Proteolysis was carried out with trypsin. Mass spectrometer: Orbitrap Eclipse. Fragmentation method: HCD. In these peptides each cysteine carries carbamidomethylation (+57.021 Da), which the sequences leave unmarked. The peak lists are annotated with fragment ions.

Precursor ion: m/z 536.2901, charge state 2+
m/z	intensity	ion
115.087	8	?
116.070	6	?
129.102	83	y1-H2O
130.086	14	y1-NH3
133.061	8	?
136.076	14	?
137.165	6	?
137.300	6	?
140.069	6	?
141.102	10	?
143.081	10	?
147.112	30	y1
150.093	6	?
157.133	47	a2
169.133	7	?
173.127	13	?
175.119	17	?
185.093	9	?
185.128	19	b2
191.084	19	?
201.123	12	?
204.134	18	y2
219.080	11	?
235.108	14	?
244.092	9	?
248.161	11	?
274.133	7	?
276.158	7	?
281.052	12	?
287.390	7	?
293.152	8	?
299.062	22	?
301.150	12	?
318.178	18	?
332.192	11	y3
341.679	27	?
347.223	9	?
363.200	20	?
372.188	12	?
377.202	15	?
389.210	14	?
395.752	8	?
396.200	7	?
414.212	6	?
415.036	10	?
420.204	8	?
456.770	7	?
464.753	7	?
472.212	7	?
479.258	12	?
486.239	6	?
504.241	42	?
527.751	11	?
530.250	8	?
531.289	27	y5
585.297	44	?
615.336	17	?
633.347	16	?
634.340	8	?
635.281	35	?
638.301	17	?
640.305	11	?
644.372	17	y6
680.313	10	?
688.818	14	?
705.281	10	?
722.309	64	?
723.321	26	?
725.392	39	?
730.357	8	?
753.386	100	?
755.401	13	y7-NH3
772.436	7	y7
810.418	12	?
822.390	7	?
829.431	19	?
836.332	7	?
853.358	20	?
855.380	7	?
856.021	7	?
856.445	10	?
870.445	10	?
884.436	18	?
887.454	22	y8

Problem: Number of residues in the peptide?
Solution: 10 residues in total.

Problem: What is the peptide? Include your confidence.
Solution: ALDQLAQQGK
Match probability: 0.99

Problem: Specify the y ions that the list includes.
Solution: y1, y2, y3, y5, y6, y7 and y8.

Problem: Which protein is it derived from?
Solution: Homologous-pairing protein 2 homolog (Psmc3ip, G3HLX7), residues 50 to 59.

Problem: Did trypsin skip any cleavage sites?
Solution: Zero.

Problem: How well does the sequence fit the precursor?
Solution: The m/z should be 536.2933 in theory, so the error is -5.9 ppm.